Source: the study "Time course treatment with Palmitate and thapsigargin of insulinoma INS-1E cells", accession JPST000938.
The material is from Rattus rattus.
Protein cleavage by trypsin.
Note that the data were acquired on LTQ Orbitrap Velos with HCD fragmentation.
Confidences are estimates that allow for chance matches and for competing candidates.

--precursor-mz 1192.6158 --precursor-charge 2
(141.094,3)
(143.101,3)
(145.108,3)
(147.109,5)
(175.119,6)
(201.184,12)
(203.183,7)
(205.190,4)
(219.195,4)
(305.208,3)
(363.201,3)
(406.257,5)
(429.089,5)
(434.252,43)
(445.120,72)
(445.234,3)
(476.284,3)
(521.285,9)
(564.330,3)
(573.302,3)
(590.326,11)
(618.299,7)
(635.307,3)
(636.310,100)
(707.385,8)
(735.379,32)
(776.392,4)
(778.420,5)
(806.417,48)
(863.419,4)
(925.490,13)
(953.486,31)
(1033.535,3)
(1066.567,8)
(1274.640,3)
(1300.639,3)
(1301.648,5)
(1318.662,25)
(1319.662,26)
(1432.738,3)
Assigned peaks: 175.119 -> y1, 363.201 -> y3, 476.284 -> y4, 590.326 -> y5, 776.392 -> y7, 863.419 -> y8, 1033.535 -> y10, 1318.662 -> y13, 434.252 -> b1, 521.285 -> b2, 636.310 -> b3, 735.379 -> b4, 806.417 -> b5, 953.486 -> b6, 1066.567 -> b7, 573.302 -> y5-NH3, 1300.639 -> y13-H2O, 1301.648 -> y13-NH3, 618.299 -> b3-H2O, 406.257 -> a1, 707.385 -> a4, 778.420 -> a5, 925.490 -> a6, 305.208 -> cleaved tag, 1319.662 -> y13 iso1
Match: (+304.21)-ESDVAFIPTSGLSGENLTSR
Confidence in the match: almost certain
Elemental formula: C95[13C]7H166N27[15N]O37; Theoretical neutral mass: 2383.2174 Da; Intensity explained: 75%; Backbone bonds with an ion: 14 of 19; Order not fixed by the main ion series: P8-S10, G11-L12, G14-E15, T18-S19